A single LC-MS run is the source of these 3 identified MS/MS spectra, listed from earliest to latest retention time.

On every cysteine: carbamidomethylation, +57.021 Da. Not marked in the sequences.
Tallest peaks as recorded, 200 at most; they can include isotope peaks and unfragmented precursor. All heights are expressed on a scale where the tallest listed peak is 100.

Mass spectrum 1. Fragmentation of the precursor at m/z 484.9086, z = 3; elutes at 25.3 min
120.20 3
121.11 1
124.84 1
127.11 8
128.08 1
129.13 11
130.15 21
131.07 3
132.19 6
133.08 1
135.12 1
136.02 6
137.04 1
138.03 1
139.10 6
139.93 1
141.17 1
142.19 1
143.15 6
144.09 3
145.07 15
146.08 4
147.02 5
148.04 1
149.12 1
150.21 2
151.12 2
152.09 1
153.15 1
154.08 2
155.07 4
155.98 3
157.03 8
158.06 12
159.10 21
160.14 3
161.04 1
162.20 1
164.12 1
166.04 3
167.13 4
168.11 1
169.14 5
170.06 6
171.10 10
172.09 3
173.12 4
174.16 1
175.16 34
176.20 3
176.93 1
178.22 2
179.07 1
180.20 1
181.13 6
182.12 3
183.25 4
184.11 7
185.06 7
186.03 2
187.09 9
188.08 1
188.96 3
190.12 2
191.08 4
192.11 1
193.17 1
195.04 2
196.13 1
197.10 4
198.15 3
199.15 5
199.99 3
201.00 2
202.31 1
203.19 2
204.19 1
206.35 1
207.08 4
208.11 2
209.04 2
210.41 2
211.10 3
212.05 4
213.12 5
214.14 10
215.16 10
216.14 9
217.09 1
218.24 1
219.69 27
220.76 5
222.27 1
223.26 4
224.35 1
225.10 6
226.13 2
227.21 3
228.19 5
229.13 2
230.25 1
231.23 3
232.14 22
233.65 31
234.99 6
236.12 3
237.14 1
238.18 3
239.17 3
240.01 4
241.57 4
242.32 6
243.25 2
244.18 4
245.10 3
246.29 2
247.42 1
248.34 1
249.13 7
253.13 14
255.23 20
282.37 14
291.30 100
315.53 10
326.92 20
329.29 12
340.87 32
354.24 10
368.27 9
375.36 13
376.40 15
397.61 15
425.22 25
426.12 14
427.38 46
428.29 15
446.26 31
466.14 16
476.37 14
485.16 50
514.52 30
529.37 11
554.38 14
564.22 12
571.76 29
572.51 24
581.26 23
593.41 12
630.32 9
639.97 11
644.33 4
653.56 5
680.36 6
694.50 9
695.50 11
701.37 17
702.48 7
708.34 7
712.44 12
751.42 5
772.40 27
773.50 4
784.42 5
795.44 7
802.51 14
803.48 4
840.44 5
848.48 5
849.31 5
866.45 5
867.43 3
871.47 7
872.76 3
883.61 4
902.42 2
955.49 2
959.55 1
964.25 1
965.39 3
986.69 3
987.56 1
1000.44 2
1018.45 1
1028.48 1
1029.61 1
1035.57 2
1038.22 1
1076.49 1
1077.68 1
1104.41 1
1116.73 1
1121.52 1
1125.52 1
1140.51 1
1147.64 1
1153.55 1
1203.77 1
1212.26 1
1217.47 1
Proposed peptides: {"GSGSQAVATTM[Oxidation]ATVR": "firm, 98%"}
Modified residues: oxidation on M11; Chemical formula: C57H101N19O23S; Theoretical neutral mass: 1451.7038 Da; Bonds covered: 9 of 14; Source protein: Pyruvate dehydrogenase E1 component (aceE, A0R0B0); Order not fixed by the main ion series: G1-S2, G3-A6, T13-V14
Peak labels:
127.11  b2-18
145.07  b2
157.03  y1-18
158.06  y1-17
175.16  y1
184.11  b3-18
375.36  y3
446.26  y4
581.26  b13-18^2
593.41  y5
639.97  b14^2
694.50  y6
795.44  y7
866.45  y8
867.43  y8 M+1
965.39  y9

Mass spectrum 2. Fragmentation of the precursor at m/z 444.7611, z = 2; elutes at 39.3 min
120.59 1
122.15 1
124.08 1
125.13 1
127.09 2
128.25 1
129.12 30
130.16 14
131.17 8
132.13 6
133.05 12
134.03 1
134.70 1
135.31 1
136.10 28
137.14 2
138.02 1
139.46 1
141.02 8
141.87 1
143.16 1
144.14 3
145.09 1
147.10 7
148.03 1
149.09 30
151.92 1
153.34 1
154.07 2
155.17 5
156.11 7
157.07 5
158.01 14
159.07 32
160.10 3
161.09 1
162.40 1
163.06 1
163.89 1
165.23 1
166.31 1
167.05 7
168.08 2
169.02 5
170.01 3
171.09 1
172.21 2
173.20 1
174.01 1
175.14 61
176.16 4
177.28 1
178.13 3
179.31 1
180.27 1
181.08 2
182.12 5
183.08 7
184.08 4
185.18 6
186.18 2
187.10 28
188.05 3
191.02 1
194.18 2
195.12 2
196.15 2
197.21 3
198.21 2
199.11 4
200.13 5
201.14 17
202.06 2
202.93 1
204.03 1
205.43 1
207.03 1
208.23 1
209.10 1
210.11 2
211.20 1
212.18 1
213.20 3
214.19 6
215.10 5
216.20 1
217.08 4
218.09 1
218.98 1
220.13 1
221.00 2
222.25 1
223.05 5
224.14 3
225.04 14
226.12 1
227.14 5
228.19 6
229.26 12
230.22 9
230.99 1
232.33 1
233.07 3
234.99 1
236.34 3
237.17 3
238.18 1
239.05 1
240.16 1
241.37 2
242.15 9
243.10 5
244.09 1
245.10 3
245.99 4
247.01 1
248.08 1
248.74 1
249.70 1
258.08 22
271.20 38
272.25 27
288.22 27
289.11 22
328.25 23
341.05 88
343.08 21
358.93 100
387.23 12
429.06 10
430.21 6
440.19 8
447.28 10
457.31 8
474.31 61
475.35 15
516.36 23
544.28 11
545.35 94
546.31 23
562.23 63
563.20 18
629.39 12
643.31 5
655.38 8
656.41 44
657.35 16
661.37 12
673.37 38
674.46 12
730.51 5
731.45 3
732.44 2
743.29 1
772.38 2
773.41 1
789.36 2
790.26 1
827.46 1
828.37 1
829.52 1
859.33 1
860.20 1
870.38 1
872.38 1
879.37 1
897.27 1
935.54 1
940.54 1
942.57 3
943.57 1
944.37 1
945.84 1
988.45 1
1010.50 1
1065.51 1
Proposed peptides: {"GTTLEVLR": "good, 90%"}
Modified residues: none; Chemical formula: C38H69N11O13; Theoretical neutral mass: 887.5076 Da; Bonds covered: 6 of 7; Source protein: Urea amidolyase related protein (MSMEI_0424, I7F5N2); Order not fixed by the main ion series: G1-T2
Peak labels:
141.02  b2-18
159.07  b2
175.14  y1
242.15  b3-18
271.20  y2-17
288.22  y2
387.23  y3
516.36  y4
629.39  y5
730.51  y6
731.45  y6 M+1

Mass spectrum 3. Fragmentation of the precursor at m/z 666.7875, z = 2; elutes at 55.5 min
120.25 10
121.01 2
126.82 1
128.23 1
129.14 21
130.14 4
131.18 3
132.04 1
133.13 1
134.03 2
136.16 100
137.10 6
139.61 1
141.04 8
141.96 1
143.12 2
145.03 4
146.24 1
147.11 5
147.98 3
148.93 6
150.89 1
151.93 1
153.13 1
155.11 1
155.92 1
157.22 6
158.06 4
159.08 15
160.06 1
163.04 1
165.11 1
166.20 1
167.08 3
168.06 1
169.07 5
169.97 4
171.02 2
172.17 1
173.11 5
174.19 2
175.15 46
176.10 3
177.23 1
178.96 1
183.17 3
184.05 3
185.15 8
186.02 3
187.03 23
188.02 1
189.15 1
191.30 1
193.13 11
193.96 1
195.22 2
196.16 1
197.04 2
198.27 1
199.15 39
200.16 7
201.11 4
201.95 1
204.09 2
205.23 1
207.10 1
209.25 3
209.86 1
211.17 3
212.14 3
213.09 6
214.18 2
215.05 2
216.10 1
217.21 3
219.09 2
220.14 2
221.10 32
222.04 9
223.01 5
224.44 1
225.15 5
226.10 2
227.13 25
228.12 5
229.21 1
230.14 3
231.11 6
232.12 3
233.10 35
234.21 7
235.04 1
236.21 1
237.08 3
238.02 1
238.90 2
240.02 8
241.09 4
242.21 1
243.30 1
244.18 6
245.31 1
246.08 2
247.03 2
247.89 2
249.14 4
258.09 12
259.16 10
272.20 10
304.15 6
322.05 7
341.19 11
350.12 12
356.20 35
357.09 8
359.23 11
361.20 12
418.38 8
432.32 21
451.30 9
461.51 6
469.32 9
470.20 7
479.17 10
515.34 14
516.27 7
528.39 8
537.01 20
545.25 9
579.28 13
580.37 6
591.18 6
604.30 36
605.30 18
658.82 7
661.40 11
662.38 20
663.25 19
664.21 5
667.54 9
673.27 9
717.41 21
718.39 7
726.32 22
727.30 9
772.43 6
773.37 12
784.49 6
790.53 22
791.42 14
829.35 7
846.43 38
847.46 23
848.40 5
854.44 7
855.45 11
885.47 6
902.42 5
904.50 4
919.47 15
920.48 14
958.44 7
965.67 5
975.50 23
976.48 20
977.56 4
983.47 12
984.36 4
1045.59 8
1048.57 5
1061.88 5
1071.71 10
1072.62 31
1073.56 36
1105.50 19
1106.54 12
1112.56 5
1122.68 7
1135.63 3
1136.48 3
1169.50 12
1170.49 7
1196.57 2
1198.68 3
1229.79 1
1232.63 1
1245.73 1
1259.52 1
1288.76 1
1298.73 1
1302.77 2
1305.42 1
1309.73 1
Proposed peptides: {"YGEEQFM[Oxidation]AWR": "firm, 99%"}
Modified residues: oxidation on M7; Chemical formula: C60H81N15O18S; Theoretical neutral mass: 1331.5605 Da; Bonds covered: 9 of 9; Source protein: 2,3-bisphosphoglycerate-dependent phosphoglycerate mutase (gpmA, A0QR00); Order not fixed by the main ion series: none
Peak labels:
120.25  imm(F)
157.22  y1-18
159.08  imm(W)
175.15  y1
193.13  a2
221.10  b2
350.12  b3
361.20  y2
432.32  y3
451.30  a4
479.17  b4
579.28  y4
580.37  y4 M+1
726.32  y5
727.30  y5 M+1
854.44  y6
983.47  y7
984.36  y7 M+1
1112.56  y8
1169.50  y9
1170.49  y9 M+1

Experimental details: The biological source of the sample is Mycolicibacterium smegmatis. Cleaved with trypsin. Instrument used: Orbitrap Fusion. Fragment m/z values are accurate only to about 0.5.